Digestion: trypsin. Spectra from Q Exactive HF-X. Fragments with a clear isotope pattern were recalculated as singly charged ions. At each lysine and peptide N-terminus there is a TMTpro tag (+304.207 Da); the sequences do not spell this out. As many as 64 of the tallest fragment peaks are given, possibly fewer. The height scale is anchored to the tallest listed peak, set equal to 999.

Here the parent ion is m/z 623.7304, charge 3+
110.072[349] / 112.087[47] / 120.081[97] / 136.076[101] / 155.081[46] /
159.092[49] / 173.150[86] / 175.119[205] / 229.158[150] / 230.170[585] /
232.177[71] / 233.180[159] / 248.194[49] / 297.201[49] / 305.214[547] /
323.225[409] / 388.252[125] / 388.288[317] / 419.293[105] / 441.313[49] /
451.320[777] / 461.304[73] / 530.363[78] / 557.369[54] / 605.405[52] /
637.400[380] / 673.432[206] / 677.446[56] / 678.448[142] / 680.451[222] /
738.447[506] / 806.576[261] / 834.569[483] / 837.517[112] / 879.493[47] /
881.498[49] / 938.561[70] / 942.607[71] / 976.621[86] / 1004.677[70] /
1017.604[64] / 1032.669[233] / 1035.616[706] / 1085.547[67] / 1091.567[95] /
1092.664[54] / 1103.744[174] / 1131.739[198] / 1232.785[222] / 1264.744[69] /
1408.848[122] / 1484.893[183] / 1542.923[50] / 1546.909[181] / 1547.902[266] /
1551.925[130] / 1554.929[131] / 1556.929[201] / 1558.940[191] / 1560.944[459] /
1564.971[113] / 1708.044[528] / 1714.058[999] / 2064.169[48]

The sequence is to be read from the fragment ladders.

The neutral mass of the precursor (m/z 623.7304, 3+) is 1868.169 Da.

y ions, from the C-terminus, starting at water plus a proton (19.018):
y1 451.320: +432.302 = K(+304.21)
y2 637.400: +186.080 = W
y3 738.447: +101.047 = T
y4 837.517: +99.070 = V
y5 938.561: +101.044 = T
y6 1035.616: +97.055 = P
The gap from the last y ion to the whole peptide (MH+) is 833.56, which corresponds to perhaps K(+304.21) + P, after taking off the terminal +304.21 (order unknown)

For the b series, read from the N-terminus and start from a proton (1.007):
b2 834.569: +833.562 = perhaps K(+304.21) + P, after taking off the terminal +304.21 (order unknown)
b4 1032.669: +198.100 = perhaps P + T (order unknown)
b5 1131.739: +99.070 = V
b6 1232.785: +101.046 = T
From the end of the b ladder to the whole peptide (MH+, less water): 618.38 = perhaps K(+304.21) + W (order unknown)

What the steps support is {833.562}PTVTWK; they leave the rest open.

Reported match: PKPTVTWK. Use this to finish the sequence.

833.562 = (tmtpro)-PK(tmtpro) (calculated 833.562)
Its calculated mass is 1868.171 Da, and the precursor gives 1868.169.

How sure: 0.99
Labelled peaks: [(159.092, "W immonium"), (305.214, "whole tag"), (451.320, "y1"), (557.369, "b5-H2O++"), (637.400, "y2"), (738.447, "y3"), (806.576, "a2"), (834.569, "b2"), (837.517, "y4"), (938.561, "y5"), (1004.677, "a4"), (1017.604, "y6-H2O"), (1032.669, "b4"), (1035.616, "y6"), (1103.744, "a5"), (1131.739, "b5"), (1232.785, "b6")]